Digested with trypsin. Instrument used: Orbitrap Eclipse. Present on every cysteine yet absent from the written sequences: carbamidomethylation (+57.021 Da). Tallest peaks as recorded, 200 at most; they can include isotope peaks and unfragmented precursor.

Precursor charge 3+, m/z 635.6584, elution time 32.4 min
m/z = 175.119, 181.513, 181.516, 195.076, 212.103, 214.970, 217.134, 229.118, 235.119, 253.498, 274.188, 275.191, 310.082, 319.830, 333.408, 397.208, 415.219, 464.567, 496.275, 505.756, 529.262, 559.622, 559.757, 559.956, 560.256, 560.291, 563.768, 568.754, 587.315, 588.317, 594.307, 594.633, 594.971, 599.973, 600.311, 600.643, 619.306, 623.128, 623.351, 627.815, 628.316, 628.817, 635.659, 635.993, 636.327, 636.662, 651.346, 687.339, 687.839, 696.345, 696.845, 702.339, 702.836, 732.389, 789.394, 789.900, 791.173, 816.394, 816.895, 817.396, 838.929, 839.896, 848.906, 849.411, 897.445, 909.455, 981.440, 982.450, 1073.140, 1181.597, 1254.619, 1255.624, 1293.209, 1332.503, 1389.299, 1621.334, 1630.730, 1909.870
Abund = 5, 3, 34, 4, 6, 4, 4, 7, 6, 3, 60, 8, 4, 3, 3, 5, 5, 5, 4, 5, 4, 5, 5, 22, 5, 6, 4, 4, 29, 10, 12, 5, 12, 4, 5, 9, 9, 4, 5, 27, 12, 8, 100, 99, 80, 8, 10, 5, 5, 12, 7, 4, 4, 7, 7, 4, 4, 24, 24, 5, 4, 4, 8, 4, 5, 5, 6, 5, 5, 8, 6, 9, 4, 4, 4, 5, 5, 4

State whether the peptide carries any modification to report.
None.

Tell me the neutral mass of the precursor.
1903.953 Da, which is the difference m/z − 1.00728 multiplied by 3.

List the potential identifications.
- LDVSVHPFTGGAHPTDVR	99%

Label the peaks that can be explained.
635.66 (parent+++), 635.99 (parent+++ 13C), 636.33 (parent+++ 13C2), 274.19 (y2), 587.32 (y5), 627.82 (y12++), 816.39 (b16++), 816.90 (b16++ 13C), 696.35 (y13++), 628.32 (y12++ 13C), 651.35 (b6), 588.32 (y5 13C), 619.31 (y12-NH3++), 275.19 (y2 13C), 636.66 (parent+++ 13C3), 1181.60 (b12), 628.82 (y12++ 13C2), 229.12 (b2), 789.39 (y15++), 696.85 (y13++ 13C), 235.12 (int(HP)), 1254.62 (y12), 559.62 (y16+++), 623.35 (a6), 397.21 (b4-H2O), 175.12 (y1), 817.40 (b16++ 13C2), 909.46 (y9), 415.22 (b4), 687.84 (y13-H2O++ 13C), 687.34 (y13-H2O++), 505.76 (y10++), 789.90 (y15++ 13C), 496.28 (b5-H2O), 838.93 (y16++)